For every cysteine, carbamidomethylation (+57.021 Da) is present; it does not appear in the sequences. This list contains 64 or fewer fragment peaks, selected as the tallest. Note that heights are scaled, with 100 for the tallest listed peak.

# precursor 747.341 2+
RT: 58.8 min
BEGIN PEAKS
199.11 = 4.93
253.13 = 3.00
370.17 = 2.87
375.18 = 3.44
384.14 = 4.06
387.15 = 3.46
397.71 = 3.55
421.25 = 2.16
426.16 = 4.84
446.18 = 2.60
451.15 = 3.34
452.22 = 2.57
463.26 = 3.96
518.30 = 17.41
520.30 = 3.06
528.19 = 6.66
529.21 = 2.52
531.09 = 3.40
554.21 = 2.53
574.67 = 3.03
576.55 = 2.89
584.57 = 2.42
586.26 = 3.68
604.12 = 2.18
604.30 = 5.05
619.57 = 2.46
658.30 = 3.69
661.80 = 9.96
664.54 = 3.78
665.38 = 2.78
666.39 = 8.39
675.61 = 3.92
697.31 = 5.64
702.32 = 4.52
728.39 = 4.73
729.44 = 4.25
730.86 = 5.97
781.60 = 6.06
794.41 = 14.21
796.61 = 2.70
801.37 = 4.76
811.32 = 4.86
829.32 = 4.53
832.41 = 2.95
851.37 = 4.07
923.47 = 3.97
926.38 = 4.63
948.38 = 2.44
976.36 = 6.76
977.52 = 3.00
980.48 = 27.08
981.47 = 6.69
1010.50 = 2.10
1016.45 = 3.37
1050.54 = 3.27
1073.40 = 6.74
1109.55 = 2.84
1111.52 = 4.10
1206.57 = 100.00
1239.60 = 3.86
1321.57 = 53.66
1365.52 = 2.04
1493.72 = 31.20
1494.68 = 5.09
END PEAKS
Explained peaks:
y6^2 397.71
y3 421.25
y4 518.30
y5 665.38
y6 794.41
b8-H2O 811.32
b8 829.32
y7 923.47
y8 980.48
y10 1206.57
Best match: TADPEGEEFPVFR
Match probability: 99%
Calculated mass: 1492.6834 Da | Intensity explained: 38% | Order taken from the database: T1-D3, P4-E5, V11-R13

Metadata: The enzyme used for digestion was trypsin. The instrument was timsTOF Pro.